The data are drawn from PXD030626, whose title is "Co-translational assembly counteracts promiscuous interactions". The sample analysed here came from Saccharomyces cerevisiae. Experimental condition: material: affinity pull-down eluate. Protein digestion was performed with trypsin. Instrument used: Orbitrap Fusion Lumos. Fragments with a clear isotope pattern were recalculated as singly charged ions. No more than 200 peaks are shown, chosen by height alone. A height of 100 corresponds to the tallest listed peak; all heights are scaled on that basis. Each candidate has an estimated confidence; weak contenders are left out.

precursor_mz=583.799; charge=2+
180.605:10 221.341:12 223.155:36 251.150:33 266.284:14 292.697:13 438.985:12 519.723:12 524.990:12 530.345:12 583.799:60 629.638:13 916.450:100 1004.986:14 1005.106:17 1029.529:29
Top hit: HLSSNEPQVR
Assignment confidence: about even, 60%
Not ruled out: none in contention
Observed mass: 1165.583 Da
Fragment assignments: 916.450: y8, 1029.529: y9, 251.150: b2, 223.155: a2, 583.799: parent^2